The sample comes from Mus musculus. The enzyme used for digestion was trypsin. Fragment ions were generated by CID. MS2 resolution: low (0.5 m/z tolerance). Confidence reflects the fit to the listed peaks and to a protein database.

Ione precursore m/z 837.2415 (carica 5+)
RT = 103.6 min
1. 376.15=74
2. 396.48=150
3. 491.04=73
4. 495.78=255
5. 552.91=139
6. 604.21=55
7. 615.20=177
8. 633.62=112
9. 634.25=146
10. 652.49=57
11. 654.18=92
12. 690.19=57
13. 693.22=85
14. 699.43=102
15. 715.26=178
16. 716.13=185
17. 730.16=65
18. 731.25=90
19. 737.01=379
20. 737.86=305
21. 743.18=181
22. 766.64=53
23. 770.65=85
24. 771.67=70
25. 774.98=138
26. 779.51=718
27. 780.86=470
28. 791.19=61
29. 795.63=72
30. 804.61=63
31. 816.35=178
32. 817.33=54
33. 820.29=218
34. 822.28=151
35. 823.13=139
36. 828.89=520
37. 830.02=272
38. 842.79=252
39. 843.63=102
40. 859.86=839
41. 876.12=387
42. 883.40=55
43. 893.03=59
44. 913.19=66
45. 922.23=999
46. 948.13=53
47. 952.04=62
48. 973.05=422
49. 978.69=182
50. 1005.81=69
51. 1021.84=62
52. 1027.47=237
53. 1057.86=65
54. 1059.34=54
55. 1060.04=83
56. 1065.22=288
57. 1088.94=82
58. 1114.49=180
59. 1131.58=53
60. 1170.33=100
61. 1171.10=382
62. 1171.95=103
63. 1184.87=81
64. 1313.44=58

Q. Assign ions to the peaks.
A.
  376.15 y1 +K(tmt)
  654.18 y3 +YD
  396.48 y4++ +H
  495.78 y6++ +AQ
  779.51 y10++
  828.89 y11++ +V
  922.23 y12++ +W
  978.69 y13++ +L
  1184.87 y17++
  604.21 b3 +(tmt)-LFN
  1057.86 b15++
  1114.49 b16++ +L
  1171.10 b17++ +L
  1313.44 b19++ +WV
  1027.47 b7-H2O

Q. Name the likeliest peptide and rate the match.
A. (tmt)-LFNPNDDGK(tmt)EEPPTTLLWVQYYLAQHYDK(tmt)
Chance of being right: 0.99
Competing matches: -

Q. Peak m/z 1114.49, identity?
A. mz=1114.49; ion=b16++; description=the first 16 residues (LFNPNDDGKEEPPTTL), charge 2+

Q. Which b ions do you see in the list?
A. b3, b15, b16, b17 and b19.

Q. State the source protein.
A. N-alpha-acetyltransferase 15, NatA auxiliary subunit (Naa15, Q80UM3), residues 358 to 386.

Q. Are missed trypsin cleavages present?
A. The enzyme failed to cut after K9, giving a count of 1.